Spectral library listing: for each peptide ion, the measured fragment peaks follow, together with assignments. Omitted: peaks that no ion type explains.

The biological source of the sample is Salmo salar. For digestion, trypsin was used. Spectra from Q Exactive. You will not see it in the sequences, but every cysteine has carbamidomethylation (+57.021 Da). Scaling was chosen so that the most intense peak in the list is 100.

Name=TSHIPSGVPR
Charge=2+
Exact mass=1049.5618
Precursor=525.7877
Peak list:
[223.15, 13] = internal HI-CO
[251.15, 7] = internal HI
[255.14, 11] = y2-NH3+
[272.17, 7] = y2+
[308.14, 19] = b3-H2O+
[326.15, 46] = b3+
[411.23, 5] = y4-NH3+
[428.26, 2] = y4+
[439.23, 6] = b4+
[475.27, 2] = y9++
[515.29, 2] = y5+
[605.32, 10] = b6-H2O+
[612.35, 100] = y6+
[725.43, 13] = y7+
How sure: 99%